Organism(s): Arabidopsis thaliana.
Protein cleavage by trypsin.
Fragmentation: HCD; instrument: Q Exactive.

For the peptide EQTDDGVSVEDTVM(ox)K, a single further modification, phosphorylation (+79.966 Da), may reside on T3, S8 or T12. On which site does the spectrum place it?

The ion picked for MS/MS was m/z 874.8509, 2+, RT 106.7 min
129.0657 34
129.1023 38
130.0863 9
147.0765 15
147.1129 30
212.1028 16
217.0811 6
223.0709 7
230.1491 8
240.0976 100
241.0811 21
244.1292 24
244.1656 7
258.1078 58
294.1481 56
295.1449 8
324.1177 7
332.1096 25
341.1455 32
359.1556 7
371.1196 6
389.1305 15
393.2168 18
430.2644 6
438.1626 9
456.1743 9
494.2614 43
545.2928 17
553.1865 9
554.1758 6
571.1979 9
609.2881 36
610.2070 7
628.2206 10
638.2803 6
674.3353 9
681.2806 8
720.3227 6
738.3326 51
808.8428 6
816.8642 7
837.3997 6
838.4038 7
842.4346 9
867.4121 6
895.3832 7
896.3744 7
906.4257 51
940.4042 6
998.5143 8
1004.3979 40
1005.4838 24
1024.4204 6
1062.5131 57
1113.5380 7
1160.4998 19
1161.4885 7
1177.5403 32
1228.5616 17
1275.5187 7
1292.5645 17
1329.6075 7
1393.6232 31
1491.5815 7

The peptide is EQTDDGVS(ph)VEDTVM(ox)K, with the modification on S8. On the basis of y4 at 494.2614, y5 at 609.2881 and y6 at 738.3326, the site that fits is S8, not T12. The assignment to S8 agrees with y8 at 1004.3979, y10 at 1160.4998 and y11 at 1275.5187, while the assignment to T3 does not.

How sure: 99%
Marked peaks:
* 129.10 = y1-H2O
* 130.09 = y1-NH3
* 147.11 = y1
* 217.08 = int(TD)
* 230.15 = y2-CH4SO
* 240.10 = b2-H2O
* 241.08 = b2-NH3
* 258.11 = b2
* 294.15 = y2
* 332.11 = int(TDD)
* 341.15 = b3-H2O
* 359.16 = b3
* 389.13 = int(TDDG)
* 393.22 = y3
* 430.26 = y4-CH4SO
* 456.17 = b4-H2O
* 494.26 = y4
* 545.29 = y5-CH4SO
* 571.20 = b5-H2O
* 609.29 = y5
* 628.22 = b6-H2O
* 674.34 = y6-CH4SO
* 720.32 = y6-H2O
* 738.33 = y6
* 837.40 = y7
* 906.43 = y8-H3PO4
* 940.40 = y8-CH4SO
* 1004.40 = y8
* 1005.48 = y9-H3PO4
* 1062.51 = y10-H3PO4
* 1160.50 = y10
* 1177.54 = y11-H3PO4
* 1275.52 = y11
* 1292.56 = y12-H3PO4
* 1393.62 = y13-H3PO4
* 1491.58 = y13